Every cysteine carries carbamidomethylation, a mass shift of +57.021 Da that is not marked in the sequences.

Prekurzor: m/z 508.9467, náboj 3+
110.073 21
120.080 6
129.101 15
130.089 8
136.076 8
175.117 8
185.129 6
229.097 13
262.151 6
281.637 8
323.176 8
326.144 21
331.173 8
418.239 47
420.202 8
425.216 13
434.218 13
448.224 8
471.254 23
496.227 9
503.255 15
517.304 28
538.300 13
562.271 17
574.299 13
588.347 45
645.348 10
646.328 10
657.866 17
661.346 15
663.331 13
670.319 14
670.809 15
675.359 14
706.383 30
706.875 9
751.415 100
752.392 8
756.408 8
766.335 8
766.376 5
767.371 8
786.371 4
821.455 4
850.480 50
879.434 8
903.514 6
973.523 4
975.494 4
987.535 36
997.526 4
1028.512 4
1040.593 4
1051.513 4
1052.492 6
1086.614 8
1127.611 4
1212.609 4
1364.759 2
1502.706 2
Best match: LPNNVHVYAVTAAR 0.99
Molecular formula: C68H109N21O19; Matched intensity: 58%; Backbone bonds with an ion: 9 of 13; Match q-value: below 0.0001
Peak annotations: y1+ at 175.12, y4+ at 418.24, y5+ at 517.30, y6+ at 588.35, y7+ at 751.42, y8+ at 850.48, y9+ at 987.54, y10+ at 1086.61, y13++ at 706.38, y13+++ at 471.25, b5+ at 538.30, b6+ at 675.36, b7-H2O+ at 756.41, internal PNNV at 425.22, internal PNNVH at 562.27, internal PNNVHV at 661.35, immonium H at 110.07, immonium Y at 136.08

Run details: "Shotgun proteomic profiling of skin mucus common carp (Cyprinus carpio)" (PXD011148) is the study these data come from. Sample source (organism): Cyprinus carpio. Recorded for this sample: material: skin mucus; treatment: non-exposed control; group: non-exposed control. Protein cleavage by trypsin. The data come from TripleTOF 5600.